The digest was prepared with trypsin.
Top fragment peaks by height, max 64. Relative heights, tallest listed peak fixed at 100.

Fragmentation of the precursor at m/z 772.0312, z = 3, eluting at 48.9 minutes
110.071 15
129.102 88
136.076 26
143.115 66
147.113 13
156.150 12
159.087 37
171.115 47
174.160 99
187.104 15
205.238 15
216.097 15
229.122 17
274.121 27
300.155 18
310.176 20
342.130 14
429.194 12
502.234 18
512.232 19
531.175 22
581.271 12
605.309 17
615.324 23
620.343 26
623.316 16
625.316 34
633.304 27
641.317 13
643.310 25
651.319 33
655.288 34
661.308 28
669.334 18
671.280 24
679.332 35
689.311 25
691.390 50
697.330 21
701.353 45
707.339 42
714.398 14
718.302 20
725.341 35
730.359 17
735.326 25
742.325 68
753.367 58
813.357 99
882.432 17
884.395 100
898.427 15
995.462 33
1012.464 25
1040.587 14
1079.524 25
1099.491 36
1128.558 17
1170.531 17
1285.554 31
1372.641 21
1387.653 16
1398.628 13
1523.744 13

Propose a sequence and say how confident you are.
AVEETISWLDASQAASTDEYK, probability 99%

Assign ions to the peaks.
- 147.113: y1
- 310.176: y2
- 655.288: y5
- 742.325: y6
- 813.357: y7
- 884.395: y8
- 1012.464: y9
- 1099.491: y10
- 1170.531: y11
- 1285.554: y12
- 1398.628: y13
- 171.115: b2
- 300.155: b3
- 429.194: b4
- 730.359: b7
- 129.102: y1-H2O
- 512.232: b5-H2O
- 625.316: b6-H2O
- 898.427: b8-H2O
- 136.076: immonium Y

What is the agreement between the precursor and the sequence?
By calculation the m/z is 772.0289, which means an error of +3.0 ppm.

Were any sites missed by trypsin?
None.

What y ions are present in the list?
y1, y2, y5, y6, y7, y8, y9, y10, y11, y12 and y13.